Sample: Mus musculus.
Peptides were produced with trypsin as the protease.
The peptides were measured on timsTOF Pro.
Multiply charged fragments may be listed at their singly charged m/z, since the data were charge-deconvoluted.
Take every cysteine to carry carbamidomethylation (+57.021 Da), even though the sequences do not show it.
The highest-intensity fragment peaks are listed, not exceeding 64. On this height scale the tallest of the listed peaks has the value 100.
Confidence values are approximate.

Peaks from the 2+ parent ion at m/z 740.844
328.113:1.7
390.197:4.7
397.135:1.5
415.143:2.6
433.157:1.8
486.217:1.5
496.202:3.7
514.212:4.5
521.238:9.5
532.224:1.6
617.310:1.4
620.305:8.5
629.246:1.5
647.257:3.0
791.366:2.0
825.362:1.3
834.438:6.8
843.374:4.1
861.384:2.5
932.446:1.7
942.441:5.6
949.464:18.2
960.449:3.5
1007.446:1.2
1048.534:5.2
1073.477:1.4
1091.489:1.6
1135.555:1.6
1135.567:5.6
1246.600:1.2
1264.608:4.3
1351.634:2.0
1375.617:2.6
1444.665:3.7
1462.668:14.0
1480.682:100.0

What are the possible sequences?
1. ESESVDK[hydroxyisobutyryl]VMDQK: fairly high, 90%

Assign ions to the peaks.
y3	390.197
y4	521.238
y5	620.305
y6	834.438
y7	949.464
y8	1048.534
y9	1135.567
y10	1264.608
y11	1351.634
b4	433.157
b5	532.224
b6	647.257
b7	861.384
b8	960.449
b9	1091.489
y7-NH3	932.446
y10-H2O	1246.600
b3-H2O	328.113
b4-H2O	415.143
b5-H2O	514.212
b6-H2O	629.246
b7-H2O	843.374
b8-H2O	942.441
b9-H2O	1073.477
precursor	1480.682

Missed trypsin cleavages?
Zero missed sites.